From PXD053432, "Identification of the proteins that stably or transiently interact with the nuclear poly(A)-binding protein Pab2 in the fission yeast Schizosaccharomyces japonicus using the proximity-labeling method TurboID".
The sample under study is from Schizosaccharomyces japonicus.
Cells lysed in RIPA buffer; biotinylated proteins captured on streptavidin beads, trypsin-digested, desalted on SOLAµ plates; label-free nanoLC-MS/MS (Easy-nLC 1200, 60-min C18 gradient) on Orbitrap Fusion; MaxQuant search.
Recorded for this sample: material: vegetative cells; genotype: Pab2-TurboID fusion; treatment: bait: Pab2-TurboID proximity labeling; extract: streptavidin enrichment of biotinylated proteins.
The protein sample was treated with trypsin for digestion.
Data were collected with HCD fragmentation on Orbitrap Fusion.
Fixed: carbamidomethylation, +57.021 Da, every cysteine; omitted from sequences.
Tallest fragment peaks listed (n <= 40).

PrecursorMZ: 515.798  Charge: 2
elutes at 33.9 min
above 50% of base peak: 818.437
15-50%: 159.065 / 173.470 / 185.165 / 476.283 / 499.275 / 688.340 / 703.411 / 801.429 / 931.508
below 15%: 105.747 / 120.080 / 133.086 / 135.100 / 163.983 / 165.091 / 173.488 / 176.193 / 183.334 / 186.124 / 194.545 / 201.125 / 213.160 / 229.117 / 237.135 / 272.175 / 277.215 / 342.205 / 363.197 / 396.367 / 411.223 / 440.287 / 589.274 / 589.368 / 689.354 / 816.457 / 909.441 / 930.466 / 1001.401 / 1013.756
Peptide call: VLDNIITSR
Posterior probability: 99%
Alternative assignments: -
Modified residues: none
Share of listed intensity explained: 47%
Backbone bonds with an ion: 6 of 8
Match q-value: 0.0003
Protein: Topoisomerase II-associated deadenylation-dependent mRNA-decapping factor (pdc2, B6K1V3)
Organism: Schizosaccharomyces japonicus
Interpreted peaks: a2+ = 185.165; internal-LD-CO = 201.125; b2+ = 213.160; internal-LD = 229.117; y3+ = 363.197; y4+ = 476.283; y5+ = 589.368; y6+ = 703.411; y7+ = 818.437; y8+ = 931.508